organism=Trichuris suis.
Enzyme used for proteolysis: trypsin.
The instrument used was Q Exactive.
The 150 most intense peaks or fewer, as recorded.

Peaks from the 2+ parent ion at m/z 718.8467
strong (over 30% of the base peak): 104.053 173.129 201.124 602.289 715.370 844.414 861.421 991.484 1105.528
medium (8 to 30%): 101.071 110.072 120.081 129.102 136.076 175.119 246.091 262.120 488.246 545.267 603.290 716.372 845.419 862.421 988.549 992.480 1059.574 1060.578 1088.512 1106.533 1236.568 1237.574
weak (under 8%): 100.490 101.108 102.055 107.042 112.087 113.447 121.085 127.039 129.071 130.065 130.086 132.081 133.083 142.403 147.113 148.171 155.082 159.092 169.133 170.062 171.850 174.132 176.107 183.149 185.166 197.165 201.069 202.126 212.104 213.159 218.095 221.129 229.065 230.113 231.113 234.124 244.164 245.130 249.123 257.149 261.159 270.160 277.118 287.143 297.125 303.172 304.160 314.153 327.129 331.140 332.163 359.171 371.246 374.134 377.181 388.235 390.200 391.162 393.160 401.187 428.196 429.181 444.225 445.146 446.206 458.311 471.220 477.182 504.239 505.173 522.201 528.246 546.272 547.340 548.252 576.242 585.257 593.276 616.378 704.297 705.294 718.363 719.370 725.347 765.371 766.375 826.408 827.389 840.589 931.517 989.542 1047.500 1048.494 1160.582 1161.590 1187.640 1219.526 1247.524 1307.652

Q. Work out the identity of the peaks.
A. 102.055 immonium E, 104.053 immonium M, 112.087 immonium R-NH3, 120.081 immonium F, 121.085 immonium F iso1, 155.082 int(GP), 173.129 a2, 174.132 a2 iso1, 175.119 y1, 201.124 b2, 202.126 b2 iso1, 212.104 int(GGP), 218.095 int(MN-CO), 234.124 int(NF-CO), 245.130 int(LM), 246.091 int(MN), 249.123 int(FE-CO), 262.120 int(NF), 277.118 int(FE), 304.160 y2, 314.153 b3-H2O, 332.163 b3, 390.200 int(FEI), 391.162 int(NFE), 393.160 int(MNF), 428.196 b4-H2O, 429.181 b4-NH3, 446.206 b4, 471.220 y4-NH3, 488.246 y4, 522.201 int(MNFE), 528.246 y5-NH3, 545.267 y5, 546.272 y5 iso1, 576.242 b5-NH3, 585.257 y6-NH3, 593.276 b5, 602.289 y6, 603.290 y6 iso1, 715.370 y7, 716.372 y7 iso1, 826.408 y8-H2O, 827.389 y8-NH3, 844.414 y8, 845.419 y8 iso1, 991.484 y9, 992.480 y9 iso1, 1105.528 y10, 1106.533 y10 iso1, 1236.568 y11, 1237.574 y11 iso1

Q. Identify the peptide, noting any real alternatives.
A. SLMNFEIGGPSER
Confidence: 0.99